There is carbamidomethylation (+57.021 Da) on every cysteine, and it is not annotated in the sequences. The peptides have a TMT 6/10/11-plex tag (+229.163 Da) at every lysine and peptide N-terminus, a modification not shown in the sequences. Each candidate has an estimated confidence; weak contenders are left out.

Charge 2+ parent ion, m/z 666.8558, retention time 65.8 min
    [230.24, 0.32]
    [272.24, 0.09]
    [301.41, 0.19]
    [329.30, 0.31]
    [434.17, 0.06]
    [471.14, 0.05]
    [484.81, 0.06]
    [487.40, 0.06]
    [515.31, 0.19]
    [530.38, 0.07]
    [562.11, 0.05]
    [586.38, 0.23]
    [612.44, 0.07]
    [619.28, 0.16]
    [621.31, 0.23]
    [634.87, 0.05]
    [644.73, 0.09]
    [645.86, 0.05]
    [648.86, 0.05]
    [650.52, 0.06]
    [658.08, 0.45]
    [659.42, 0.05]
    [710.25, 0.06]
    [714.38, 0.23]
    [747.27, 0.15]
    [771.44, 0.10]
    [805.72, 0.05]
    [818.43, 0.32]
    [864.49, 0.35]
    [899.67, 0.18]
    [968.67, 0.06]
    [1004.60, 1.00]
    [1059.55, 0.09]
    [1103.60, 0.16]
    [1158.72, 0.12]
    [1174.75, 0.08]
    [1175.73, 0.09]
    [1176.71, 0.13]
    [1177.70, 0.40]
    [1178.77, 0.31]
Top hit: VWAQGQCVR, probability 0.99
Modified residues: only the fixed ones; Theoretical neutral mass: 1331.6971 Da; Precursor mass error: -0.1 ppm; Share of listed intensity explained: 56%; Bonds covered: 8 of 8; Protein match: Uncharacterized protein (PAPYR_2042, A0ABQ8UQP7); Residues: 315-323; Neutral mass: 1331.697 Da; Order not shown by the fragments: none
Assigned peaks: 434.17 y3 | 619.28 y5 | 747.27 y6 | 818.43 y7 | 1004.60 y8 | 329.30 b1 | 515.31 b2 | 586.38 b3 | 714.38 b4 | 771.44 b5 | 899.67 b6 | 1059.55 b7 | 1158.72 b8 | 301.41 a1 | 487.40 a2 | 658.08 precursor-H2O++

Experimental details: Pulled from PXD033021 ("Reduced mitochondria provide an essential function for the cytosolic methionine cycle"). The sample originates from Paratrimastix pyriformis. Recorded for this sample: material: cells; tmt channels: differential centrifugation subcellular fractions (LOPIT). The peptides come from proteins digested with trypsin. MS2 spectra: CID, acquired on Orbitrap Fusion. Low-resolution MS/MS; allow 0.5 m/z on fragment masses.